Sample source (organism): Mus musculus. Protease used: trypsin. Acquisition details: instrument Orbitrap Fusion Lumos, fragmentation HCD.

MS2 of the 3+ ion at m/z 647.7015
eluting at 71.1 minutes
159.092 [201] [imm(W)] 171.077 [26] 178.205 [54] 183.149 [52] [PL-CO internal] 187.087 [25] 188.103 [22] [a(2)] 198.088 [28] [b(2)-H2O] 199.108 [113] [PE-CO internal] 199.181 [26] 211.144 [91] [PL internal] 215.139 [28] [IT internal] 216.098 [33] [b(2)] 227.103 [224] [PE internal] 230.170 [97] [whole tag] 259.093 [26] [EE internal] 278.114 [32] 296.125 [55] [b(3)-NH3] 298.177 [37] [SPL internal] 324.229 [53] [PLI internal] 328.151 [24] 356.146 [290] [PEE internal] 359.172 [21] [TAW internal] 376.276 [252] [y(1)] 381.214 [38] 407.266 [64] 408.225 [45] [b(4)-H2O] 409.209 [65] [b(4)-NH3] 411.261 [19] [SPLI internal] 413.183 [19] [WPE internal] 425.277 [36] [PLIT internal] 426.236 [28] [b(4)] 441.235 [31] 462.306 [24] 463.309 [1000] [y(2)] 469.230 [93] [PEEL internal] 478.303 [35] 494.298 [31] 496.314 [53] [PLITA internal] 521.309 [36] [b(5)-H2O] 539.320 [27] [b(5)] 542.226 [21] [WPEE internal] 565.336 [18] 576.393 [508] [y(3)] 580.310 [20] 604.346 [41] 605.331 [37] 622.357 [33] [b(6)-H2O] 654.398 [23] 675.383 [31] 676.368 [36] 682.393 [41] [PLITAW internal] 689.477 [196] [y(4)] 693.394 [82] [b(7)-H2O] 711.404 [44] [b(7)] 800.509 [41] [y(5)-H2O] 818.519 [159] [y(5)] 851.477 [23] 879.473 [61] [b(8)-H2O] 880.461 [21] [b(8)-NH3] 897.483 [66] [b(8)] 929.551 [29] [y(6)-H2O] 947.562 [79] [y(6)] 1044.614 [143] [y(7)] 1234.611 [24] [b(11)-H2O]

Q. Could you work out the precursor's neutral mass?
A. The value is 1940.083 Da, the product of (m/z − 1.00728) and 3.

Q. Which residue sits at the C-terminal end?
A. It is lysine (K).

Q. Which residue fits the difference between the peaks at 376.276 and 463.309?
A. Measured gap 87.033 versus residue mass 87.032: a match to serine (S).

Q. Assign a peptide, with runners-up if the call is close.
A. QSPLITAWPEELISK[TMT6plex]
ID confidence: 0.99

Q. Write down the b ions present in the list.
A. b2, b4, b5, b7 and b8.

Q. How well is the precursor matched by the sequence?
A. theoretical_mz=647.7013; error=+0.3 ppm.